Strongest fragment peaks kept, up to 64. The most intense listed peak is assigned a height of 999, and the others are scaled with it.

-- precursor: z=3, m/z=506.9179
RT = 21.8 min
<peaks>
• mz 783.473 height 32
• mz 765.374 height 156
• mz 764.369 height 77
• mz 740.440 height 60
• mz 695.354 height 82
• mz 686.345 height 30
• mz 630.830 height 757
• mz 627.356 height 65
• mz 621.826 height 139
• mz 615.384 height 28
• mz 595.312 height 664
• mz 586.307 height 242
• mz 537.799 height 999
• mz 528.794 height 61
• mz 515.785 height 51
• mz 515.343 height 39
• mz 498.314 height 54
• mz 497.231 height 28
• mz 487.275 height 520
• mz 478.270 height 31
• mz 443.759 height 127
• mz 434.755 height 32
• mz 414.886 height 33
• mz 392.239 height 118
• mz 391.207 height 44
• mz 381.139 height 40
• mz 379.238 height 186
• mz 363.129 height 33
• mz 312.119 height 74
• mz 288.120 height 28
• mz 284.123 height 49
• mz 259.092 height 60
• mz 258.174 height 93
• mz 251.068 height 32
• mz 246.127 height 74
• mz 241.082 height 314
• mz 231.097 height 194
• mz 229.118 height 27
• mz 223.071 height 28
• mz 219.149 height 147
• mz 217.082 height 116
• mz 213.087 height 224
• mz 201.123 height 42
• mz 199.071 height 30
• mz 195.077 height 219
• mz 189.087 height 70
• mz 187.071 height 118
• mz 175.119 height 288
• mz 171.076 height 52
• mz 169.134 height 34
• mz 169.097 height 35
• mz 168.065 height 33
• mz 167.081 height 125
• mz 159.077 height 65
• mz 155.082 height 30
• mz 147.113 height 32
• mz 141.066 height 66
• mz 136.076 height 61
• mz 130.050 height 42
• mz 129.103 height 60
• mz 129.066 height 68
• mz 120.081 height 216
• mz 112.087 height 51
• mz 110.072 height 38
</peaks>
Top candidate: EEADTSELEAIRR, 99%
Modified residues: none | Molecular formula: C61H103N19O26 | Error: -0.2 ppm | Share of listed intensity explained: 71% | Bonds covered: 9 of 12 | Organism: Myxococcus xanthus
Labelled peaks: y9++ (537.80), y11++ (630.83), y10++ (595.31), y8++ (487.28), b2-H2O (241.08), y1 (175.12), y10-H2O++ (586.31), a2 (231.10), y6++ (379.24), y11-H2O++ (621.83), y7++ (443.76), internal-AD (187.07), internal-DT (217.08), y4++ (258.17), y12++ (695.35), b3-H2O (312.12), internal-TS (189.09), y5-NH3 (627.36), internal-AD-CO (159.08), y9-H2O++ (528.79), y6-NH3 (740.44), b2 (259.09), y4-NH3 (498.31), internal-TS-H2O (171.08), Imm-R-NH3 (112.09), y4 (515.34), y7-H2O++ (434.76), y8-H2O++ (478.27), y12-H2O++ (686.35), internal-DT-H2O (199.07), internal-ADT (288.12)

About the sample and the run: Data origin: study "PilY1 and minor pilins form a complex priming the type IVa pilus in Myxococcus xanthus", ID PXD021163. Derived from Myxococcus xanthus DK 1622. Sample details: strain: DK1622 derivative. Proteins were proteolysed with trypsin. Acquisition instrument: Q Exactive.